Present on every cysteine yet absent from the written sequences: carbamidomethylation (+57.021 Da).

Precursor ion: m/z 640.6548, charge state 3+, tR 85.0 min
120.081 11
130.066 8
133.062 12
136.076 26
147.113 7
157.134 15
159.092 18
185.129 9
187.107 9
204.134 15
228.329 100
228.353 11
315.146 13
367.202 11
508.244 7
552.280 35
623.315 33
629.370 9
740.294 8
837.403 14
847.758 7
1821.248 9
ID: AIWQLEQDVDVAGGAYGK (prob. 90%)
Explained intensity: 53% | Bonds covered: 7 of 17 | Order not fixed by the main ion series: A1-I2, W3-V9, D10-V11, G13-A15
Labelled peaks: y6 at 552.280, y7 at 623.315, Imm-Y at 136.076, Imm-W at 159.092, y2 at 204.134, a2 at 157.134, y9 at 837.403, int(WQ) at 315.146, y3 at 367.202, b2 at 185.129, y2-17 at 187.107, y1 at 147.113

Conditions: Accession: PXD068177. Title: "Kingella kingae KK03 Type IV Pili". The sample was taken from Kingella kingae PYKK081. Sample details: strain: KK03; genotype: wild type; material: purified type IV pili; medium: chocolate agar. Proteins were cut into peptides with trypsin. The data come from Orbitrap Exploris 480.